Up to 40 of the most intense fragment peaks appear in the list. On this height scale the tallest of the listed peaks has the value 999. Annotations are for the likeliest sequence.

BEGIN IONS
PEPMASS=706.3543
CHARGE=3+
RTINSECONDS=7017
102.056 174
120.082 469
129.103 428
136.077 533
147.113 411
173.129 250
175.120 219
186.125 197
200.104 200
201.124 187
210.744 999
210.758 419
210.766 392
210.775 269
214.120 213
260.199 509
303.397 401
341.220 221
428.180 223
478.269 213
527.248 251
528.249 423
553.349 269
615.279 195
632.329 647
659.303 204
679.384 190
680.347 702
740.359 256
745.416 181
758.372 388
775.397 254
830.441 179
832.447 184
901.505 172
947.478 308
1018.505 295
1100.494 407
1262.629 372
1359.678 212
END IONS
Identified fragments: 147.113 is y1; 260.199 is y2; 632.329 is y6; 745.416 is y7; 832.447 is y8; 947.478 is y9; 1018.505 is y10; 1262.629 is y12; 1359.678 is y13; 680.347 is y13^2; 659.303 is b6; 758.372 is b7; 129.103 is y1-H2O; 428.180 is b4-H2O; 527.248 is b5-H2O; 740.359 is b7-H2O; 173.129 is internal-TV-CO; 186.125 is internal-VN-CO; 201.124 is internal-TV; 214.120 is internal-VN; 528.249 is internal-PPFAD; 615.279 is internal-PPFADS; 102.056 is imm E; 120.082 is imm F
Leading candidate: SEQTVNVPPFADSIAEGDIK (99%)
Modified residues: none | Monoisotopic mass: 2116.0324 Da | Error: +4.1 ppm | Matched intensity: 59% | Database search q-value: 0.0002 | From protein: Dihydrolipoyllysine-residue succinyltransferase component of 2-oxoglutarate dehydrogenase complex, mitochondrial (Dlst, Q9VGQ1) | Position in protein: 75-94 | Organism: Drosophila melanogaster | Order not shown by the fragments: S1-N6, P9-F10, A15-D18

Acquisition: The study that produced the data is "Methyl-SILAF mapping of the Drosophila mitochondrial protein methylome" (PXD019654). Sample species: Drosophila melanogaster. The proteins had been digested by trypsin. Fragmentation technique: HCD.